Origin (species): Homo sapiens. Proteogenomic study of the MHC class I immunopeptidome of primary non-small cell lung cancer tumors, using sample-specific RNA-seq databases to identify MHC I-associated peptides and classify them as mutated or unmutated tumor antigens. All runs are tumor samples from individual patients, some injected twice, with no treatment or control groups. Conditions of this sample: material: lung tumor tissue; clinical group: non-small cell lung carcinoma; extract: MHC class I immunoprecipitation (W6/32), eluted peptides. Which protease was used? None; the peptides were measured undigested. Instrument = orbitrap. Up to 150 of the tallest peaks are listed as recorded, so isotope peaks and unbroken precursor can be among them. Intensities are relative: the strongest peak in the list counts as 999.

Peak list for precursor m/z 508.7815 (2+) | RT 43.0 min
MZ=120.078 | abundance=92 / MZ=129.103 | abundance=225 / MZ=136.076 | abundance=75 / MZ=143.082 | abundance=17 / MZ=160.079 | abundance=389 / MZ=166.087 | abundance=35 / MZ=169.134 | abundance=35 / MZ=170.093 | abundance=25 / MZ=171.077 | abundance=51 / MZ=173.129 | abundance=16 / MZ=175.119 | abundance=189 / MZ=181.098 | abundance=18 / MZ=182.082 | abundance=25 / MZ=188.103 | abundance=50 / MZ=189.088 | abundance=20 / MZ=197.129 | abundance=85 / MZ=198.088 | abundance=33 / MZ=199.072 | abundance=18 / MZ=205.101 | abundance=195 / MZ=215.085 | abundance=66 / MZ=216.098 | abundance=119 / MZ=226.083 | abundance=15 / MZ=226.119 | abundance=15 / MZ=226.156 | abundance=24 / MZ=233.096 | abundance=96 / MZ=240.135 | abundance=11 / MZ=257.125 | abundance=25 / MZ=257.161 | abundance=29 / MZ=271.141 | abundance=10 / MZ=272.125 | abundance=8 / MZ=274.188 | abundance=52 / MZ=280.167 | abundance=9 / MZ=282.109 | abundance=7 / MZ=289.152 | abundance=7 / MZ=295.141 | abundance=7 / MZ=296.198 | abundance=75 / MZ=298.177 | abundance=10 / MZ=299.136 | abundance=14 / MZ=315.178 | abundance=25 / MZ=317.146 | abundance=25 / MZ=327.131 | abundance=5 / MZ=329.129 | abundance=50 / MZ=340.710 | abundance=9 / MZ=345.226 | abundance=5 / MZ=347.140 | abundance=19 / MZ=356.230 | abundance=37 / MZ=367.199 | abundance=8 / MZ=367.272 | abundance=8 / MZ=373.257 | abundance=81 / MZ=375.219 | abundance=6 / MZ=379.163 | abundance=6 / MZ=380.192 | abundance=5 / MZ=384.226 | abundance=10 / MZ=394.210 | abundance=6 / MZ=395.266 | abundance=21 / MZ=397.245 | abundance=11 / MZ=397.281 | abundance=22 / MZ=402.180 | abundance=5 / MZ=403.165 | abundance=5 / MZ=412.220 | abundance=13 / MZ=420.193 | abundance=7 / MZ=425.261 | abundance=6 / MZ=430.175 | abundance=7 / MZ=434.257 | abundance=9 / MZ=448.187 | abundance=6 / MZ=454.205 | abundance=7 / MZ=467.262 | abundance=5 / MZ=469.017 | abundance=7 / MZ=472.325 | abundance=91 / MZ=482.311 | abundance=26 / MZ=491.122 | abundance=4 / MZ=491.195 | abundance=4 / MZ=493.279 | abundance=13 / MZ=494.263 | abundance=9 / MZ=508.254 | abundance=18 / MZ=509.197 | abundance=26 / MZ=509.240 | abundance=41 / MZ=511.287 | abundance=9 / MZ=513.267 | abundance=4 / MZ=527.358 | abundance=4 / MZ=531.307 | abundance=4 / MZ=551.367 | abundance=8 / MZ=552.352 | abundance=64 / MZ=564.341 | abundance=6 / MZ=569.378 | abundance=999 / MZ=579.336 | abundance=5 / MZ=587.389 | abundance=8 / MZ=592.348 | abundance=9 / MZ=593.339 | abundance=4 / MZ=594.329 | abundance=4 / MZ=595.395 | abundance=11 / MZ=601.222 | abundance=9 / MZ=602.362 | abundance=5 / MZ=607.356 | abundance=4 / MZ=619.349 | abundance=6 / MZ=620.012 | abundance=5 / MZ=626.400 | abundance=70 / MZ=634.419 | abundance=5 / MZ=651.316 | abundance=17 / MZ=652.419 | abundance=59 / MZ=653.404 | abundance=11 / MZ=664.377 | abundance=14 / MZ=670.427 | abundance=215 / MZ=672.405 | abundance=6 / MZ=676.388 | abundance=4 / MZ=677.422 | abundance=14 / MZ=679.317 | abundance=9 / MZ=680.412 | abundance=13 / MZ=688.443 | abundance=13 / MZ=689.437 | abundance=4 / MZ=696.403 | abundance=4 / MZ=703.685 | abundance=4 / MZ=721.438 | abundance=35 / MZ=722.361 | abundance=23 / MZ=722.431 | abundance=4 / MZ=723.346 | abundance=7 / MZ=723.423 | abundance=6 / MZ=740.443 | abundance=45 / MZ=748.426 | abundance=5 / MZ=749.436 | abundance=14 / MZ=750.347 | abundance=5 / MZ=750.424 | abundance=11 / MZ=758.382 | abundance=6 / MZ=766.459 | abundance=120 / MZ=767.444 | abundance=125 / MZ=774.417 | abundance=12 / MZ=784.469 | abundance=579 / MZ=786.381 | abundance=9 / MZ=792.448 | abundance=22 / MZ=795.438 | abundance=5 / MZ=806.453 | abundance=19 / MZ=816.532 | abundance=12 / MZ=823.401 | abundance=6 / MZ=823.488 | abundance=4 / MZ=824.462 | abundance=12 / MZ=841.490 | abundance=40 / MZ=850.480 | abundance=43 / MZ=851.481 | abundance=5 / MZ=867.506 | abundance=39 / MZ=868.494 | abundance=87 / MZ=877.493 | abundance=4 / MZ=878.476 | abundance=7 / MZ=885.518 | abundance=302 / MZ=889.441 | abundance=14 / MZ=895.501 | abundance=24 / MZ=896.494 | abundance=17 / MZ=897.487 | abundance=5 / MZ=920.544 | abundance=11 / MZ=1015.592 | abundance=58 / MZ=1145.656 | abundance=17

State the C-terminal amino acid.
Arginine, i.e. R.

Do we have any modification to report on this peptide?
No modifications to list.

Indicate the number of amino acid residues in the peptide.
Residues: 9.

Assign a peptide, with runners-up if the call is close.
MTNTPVVVR [high, 99%]

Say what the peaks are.
175.12	y1
274.19	y2
373.26	y3
472.33	y4
569.38	y5
670.43	y6
784.47	y7
885.52	y8
233.10	b2
347.14	b3
448.19	b4
257.16	y2-NH3
356.23	y3-NH3
552.35	y5-NH3
652.42	y6-H2O
653.40	y6-NH3
766.46	y7-H2O
767.44	y7-NH3
384.23	y7-NH3²⁺
867.51	y8-H2O
868.49	y8-NH3
434.26	y8-H2O²⁺
215.09	b2-H2O
329.13	b3-H2O
430.18	b4-H2O
205.10	a2
420.19	a4
169.13	int. PV-CO
188.10	int. TN-CO
197.13	int. PV
198.09	int. TN-H2O
216.10	int. TN
280.17	int. TPV-H2O
296.20	int. PVV
298.18	int. TPV
299.14	int. TNT-H2O
317.15	int. TNT
395.27	int. PVVV
397.25	int. TPVV
412.22	int. NTPV

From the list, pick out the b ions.
b2, b3 and b4.

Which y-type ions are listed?
y1, y2, y3, y4, y5, y6, y7 and y8.

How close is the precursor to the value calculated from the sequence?
Calculated m/z: 508.7815; error: 0.0 ppm.